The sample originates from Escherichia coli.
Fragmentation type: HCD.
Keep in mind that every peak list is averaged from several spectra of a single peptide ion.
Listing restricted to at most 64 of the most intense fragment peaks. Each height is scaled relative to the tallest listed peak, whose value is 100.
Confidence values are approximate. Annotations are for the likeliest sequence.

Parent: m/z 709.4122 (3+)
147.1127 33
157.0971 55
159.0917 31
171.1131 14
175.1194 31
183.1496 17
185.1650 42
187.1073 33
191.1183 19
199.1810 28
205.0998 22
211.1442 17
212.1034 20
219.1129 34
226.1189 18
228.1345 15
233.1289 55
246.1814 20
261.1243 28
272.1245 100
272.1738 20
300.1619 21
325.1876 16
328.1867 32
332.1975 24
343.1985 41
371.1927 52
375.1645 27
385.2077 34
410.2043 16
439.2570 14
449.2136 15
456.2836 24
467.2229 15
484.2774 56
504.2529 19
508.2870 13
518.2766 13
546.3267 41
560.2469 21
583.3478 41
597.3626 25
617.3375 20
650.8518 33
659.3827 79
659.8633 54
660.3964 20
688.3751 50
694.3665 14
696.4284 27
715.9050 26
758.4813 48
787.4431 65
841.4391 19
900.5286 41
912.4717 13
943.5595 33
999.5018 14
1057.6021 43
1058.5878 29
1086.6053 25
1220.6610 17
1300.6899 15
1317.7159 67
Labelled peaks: 147.1127 (y1 +K); 246.1814 (y2 +V); 546.3267 (y5 +SNV); 758.4813 (y7 +VL); 943.5595 (y9 +GQ); 1057.6021 (y10 +N); 1220.6610 (y11 +Y); 1317.7159 (y12 +P); 715.9050 (y13^2+ +I); 157.0971 (b2 +GV); 272.1245 (b3 +D); 371.1927 (b4 +V); 484.2774 (b5 +L); 583.3478 (b6 +V); 696.4284 (b7 +I); 1300.6899 (y12-NH3); 650.8518 (y12-NH3^2+); 343.1985 (a4); 456.2836 (a5); 183.1496 (int(IP-CO)); 211.1442 (int(IP)); 228.1345 (int(QV)); 233.1289 (int(PY-CO)); 261.1243 (int(PY)); 328.1867 (int(DVL)); 375.1645 (int(PYN)); 560.2469 (int(PYNGQ)); 1058.5878 (y10 M+1)
Rank 1: GVDVLVIIPYNGQVLSNVVK (0.99)
PTMs: none | Elemental formula: C98H164N24O28 | Calculated monoisotopic mass: 2125.2147 Da | Explained intensity: 52% | Protein match: D-xylose-binding periplasmic protein (xylF, P37387) | Protein positions: 81-100 | Species: Escherichia coli | Residues whose order the peaks leave open: G1-V2, G12-Q13, V14-L15, S16-V18